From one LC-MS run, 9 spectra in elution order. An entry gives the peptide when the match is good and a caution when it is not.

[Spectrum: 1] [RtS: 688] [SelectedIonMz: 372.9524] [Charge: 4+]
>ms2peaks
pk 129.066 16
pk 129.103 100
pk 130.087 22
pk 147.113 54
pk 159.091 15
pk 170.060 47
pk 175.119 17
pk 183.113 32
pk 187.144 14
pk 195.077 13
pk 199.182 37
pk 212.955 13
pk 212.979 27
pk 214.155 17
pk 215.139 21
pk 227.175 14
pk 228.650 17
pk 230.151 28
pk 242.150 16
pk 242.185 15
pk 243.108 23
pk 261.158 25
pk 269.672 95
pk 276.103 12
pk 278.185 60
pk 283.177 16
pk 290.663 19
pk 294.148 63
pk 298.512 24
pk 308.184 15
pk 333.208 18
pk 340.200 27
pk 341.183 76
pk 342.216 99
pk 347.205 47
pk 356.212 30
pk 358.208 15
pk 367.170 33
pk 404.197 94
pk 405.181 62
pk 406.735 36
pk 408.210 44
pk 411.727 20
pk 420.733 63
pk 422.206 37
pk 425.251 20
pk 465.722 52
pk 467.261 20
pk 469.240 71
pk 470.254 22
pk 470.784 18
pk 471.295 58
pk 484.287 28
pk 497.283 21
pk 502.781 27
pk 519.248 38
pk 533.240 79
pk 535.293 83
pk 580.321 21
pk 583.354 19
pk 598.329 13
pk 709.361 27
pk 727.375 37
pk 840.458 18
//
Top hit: RKPDTIEVQQM[Oxidation]K
Certainty: 99%
Interpreted peaks:
  129.103 y(1)-H2O
  404.197 y(3)-H2O
  533.240 y(4)-NH3
  341.183 internal-KPD
  420.733 b(7) 2+
  294.148 y(2)
  405.181 y(3)-NH3
  147.113 y(1)
  347.205 b(6)-H2O 2+
  422.206 y(3)
  356.212 b(6) 2+
  230.151 y(2)-CH4SO
  130.087 y(1)-NH3
  580.321 b(5)-H2O
  497.283 b(4)
  411.727 b(7)-H2O 2+
  290.663 b(5)-H2O 2+
  840.458 b(7)
  358.208 y(3)-CH4SO
  598.329 b(5)

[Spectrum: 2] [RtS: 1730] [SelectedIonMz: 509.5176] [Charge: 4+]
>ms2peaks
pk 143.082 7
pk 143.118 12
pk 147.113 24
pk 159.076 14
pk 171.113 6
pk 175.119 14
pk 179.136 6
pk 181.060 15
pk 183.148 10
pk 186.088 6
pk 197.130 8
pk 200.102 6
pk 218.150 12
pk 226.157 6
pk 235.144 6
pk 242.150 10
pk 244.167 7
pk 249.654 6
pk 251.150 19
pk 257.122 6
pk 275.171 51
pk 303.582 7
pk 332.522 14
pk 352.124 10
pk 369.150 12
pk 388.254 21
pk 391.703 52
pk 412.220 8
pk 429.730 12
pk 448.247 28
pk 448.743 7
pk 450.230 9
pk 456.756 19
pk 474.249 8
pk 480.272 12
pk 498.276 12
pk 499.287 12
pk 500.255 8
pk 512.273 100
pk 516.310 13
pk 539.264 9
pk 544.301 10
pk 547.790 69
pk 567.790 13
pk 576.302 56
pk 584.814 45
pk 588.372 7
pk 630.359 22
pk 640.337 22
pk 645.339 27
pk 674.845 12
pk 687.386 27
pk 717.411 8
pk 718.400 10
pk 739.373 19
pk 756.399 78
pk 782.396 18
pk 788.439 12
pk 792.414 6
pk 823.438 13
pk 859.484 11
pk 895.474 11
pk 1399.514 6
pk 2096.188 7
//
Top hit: [Acetyl]-REIVHLQAGQC[Propionamide]GNQIGAK
Certainty: 45%
Alternatives: [Acetyl]-REIVHIQAGQC[Propionamide]GNQIGAK, probability 45%
Interpreted peaks, assuming the first:
  275.171 y(3)
  687.386 y(7)
  147.113 y(1)
  630.359 y(6)
  388.254 y(4)
  516.310 y(5)
  499.287 y(5)-NH3
  674.845 b(11) 2+
  218.150 y(2)
  450.230 b(11) 3+

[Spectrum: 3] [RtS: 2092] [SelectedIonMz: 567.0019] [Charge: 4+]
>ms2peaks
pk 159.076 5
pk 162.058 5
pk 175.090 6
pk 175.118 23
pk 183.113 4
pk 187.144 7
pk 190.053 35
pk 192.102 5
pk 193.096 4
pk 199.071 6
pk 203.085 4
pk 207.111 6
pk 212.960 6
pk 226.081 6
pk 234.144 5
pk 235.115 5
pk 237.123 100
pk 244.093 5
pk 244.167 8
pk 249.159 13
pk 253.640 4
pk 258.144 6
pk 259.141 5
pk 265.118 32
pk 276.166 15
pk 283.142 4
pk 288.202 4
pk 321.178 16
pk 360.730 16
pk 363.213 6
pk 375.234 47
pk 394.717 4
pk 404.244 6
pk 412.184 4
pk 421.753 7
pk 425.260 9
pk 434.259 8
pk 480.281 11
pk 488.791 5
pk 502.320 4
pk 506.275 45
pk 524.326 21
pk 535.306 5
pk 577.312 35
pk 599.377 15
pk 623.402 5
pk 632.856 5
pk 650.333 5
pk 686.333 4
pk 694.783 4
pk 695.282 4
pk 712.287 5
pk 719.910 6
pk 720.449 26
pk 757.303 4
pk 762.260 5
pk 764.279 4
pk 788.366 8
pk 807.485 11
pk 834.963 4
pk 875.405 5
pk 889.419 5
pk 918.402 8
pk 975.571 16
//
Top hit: TYFSC[Propionamide]TSAHTSTGDGTAMVTR
Certainty: 90%
Interpreted peaks:
  237.123 a(2)
  375.234 y(3)
  506.275 y(4)
  577.312 y(5)
  265.118 b(2)
  175.118 y(1)
  276.166 y(2)
  918.402 y(18)-H2O 2+
  175.090 internal-AM-CO
  259.141 y(2)-NH3
  889.419 y(9)-H2O
  159.076 internal-SA
  412.184 b(3)
  203.085 internal-AM
  253.640 y(4) 2+

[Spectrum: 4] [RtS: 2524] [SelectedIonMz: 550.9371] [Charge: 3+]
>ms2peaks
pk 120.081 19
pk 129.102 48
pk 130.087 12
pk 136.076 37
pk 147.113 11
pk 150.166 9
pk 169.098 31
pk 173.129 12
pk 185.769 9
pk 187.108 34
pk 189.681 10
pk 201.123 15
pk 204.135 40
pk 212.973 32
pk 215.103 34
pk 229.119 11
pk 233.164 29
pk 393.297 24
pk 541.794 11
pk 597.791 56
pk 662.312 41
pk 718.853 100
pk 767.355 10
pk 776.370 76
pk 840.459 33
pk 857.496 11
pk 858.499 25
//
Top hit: VDLEGEREVSFGEGK
Certainty: 90%
Interpreted peaks:
  718.853 y(13) 2+
  776.370 y(14) 2+
  597.791 y(11) 2+
  129.102 y(1)-H2O
  662.312 y(12) 2+
  204.135 y(2)
  187.108 a(2)
  215.103 b(2)
  120.081 F immonium
  201.123 internal-DL-CO
  130.087 y(1)-NH3
  229.119 internal-DL
  147.113 y(1)
  767.355 y(14)-H2O 2+

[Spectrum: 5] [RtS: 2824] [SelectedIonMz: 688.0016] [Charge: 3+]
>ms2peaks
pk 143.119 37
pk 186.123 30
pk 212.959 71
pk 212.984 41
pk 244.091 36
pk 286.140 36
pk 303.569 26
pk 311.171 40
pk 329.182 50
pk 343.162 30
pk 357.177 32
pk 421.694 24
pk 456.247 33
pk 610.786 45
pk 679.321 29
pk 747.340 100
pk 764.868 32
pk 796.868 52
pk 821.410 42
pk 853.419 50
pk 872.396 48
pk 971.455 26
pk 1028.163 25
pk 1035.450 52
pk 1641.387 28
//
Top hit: ADGILVGTDGKYSSM[Oxidation]AASFR
Certainty: 90%
Interpreted peaks:
  747.340 y(14) 2+
  1035.450 y(9)
  796.868 y(15) 2+
  853.419 y(16) 2+
  329.182 a(4)
  872.396 y(8)
  610.786 y(11) 2+
  821.410 y(16)-CH4SO 2+
  286.140 internal-DGI
  244.091 b(3)
  357.177 b(4)
  764.868 y(15)-CH4SO 2+
  186.123 internal-GK
  971.455 y(9)-CH4SO

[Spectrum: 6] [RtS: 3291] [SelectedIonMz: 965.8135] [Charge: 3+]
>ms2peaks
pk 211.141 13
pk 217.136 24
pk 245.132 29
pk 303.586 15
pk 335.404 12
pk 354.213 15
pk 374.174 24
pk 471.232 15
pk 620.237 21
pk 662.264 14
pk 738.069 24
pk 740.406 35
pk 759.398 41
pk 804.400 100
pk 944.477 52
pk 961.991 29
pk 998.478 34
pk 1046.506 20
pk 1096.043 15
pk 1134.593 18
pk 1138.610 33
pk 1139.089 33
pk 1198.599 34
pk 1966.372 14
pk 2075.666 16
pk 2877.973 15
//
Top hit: MLEMDPQKVNINGGAVSLGHPIGM[Oxidation]SGAR
Certainty: 90%
Interpreted peaks:
  804.400 y(8)
  944.477 precursor-CH4SO 3+
  740.406 y(8)-CH4SO
  998.478 y(10)
  1198.599 y(12)
  1138.610 y(23) 2+
  245.132 b(2)
  961.991 y(20) 2+
  374.174 b(3)
  217.136 a(2)
  620.237 b(5)
  1046.506 b(20) 2+
  1134.593 y(12)-CH4SO
  471.232 y(9) 2+
  354.213 internal-PQK
  211.141 internal-PI

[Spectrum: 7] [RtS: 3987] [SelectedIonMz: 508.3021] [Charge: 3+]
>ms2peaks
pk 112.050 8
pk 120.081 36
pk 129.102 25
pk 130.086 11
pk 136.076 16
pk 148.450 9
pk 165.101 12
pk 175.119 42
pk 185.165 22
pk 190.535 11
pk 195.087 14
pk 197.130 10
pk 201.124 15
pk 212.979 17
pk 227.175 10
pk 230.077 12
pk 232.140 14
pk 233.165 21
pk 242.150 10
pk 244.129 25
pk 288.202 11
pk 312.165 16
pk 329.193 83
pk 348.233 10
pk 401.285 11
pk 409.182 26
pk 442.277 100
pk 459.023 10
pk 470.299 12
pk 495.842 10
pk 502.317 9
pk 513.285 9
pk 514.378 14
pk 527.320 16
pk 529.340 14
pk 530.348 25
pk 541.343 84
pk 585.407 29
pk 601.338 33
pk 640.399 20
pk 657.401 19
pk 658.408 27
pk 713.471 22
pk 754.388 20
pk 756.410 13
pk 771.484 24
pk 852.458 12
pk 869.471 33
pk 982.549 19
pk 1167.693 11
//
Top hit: KDLIGIDNLVIPGR
Certainty: 99%
Interpreted peaks:
  442.277 y(4)
  541.343 y(5)
  329.193 y(3)
  175.119 y(1)
  869.471 b(8)
  244.129 b(2)
  640.399 b(6)
  982.549 b(9)
  312.165 y(3)-NH3
  527.320 b(5)
  232.140 y(2)
  470.299 b(4)
  230.077 internal-DN
  165.101 y(3) 2+
  227.175 internal-LI

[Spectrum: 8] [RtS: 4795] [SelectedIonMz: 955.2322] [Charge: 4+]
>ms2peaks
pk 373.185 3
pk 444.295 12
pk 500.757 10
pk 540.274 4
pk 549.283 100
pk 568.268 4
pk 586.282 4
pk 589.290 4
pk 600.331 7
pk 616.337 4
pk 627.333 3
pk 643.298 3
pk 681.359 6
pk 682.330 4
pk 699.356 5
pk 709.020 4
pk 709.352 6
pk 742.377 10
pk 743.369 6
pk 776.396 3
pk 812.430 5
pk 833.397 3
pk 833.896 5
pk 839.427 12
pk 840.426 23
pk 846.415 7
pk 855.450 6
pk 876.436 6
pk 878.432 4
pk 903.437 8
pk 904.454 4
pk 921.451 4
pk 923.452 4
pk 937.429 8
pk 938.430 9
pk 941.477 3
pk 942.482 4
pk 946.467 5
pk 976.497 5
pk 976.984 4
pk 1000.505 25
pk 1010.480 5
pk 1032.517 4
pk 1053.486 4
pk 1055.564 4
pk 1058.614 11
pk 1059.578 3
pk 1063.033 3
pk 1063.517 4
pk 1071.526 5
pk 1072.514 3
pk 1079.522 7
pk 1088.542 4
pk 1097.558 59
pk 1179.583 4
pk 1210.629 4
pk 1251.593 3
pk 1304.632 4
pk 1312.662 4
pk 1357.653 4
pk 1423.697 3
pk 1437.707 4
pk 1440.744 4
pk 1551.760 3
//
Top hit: AQTGLDILEFYGQTETVIDDKGNVLPPGTEGDVGIR
Certainty: 90%
Interpreted peaks:
  549.283 y(11) 2+
  1097.558 y(11)
  1000.505 y(10)
  444.295 y(4)
  500.757 y(10) 2+
  903.437 y(9)
  1079.522 y(11)-H2O
  846.415 y(8)
  681.359 b(7)-H2O
  699.356 b(7)
  976.497 y(19) 2+
  812.430 b(8)
  1071.526 b(10)-NH3
  1210.629 y(12)
  568.268 b(6)-H2O
  1304.632 b(24) 2+
  540.274 y(11)-H2O 2+
  682.330 b(7)-NH3
  1088.542 b(10)
  586.282 b(6)
  942.482 b(9) 13C
  616.337 y(6)
  1551.760 y(29)-NH3 2+
  373.185 y(7) 2+
  941.477 b(9)
  1251.593 b(11)

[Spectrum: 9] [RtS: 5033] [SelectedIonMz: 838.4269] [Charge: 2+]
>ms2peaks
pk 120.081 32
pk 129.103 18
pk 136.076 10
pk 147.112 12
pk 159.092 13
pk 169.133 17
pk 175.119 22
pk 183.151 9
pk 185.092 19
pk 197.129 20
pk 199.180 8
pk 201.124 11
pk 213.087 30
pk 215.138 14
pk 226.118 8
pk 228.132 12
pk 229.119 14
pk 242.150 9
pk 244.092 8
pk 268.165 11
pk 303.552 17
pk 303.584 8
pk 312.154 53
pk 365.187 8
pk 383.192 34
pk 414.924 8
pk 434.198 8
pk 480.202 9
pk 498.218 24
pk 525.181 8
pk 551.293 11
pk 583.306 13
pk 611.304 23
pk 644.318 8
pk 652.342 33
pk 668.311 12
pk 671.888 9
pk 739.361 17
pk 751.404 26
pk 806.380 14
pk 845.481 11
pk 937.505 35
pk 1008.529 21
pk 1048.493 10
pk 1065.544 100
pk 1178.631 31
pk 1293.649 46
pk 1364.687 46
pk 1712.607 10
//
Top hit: DPVADLGAWVTSFAAR
Certainty: 99%
Interpreted peaks:
  1065.544 y(10)
  312.154 b(3)
  1364.687 y(13)
  1293.649 y(12)
  383.192 b(4)
  652.342 y(6)
  120.081 F immonium
  1178.631 y(11)
  213.087 b(2)
  751.404 y(7)
  498.218 b(5)
  611.304 b(6)
  175.119 y(1)
  1008.529 y(9)
  197.129 internal-PV
  185.092 a(2)
  169.133 internal-PV-CO
  739.361 b(8)
  229.119 internal-DL
  159.092 W immonium
  583.306 a(6)
  268.165 internal-PVA
  551.293 y(5)
  201.124 internal-VT
  242.150 internal-LGA
  480.202 b(5)-H2O
  365.187 b(4)-H2O

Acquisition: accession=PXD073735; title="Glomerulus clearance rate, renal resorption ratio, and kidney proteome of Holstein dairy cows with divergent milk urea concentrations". Sampled organism(s): Bos taurus. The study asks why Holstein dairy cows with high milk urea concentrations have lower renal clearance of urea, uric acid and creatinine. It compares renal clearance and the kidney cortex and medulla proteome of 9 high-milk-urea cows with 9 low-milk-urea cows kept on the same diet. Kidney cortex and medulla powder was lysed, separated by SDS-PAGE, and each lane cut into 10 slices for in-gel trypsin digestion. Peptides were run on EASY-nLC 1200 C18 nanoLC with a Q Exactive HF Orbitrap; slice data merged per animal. Protein cleavage by trypsin. The mass spectrometer was Q Exactive HF.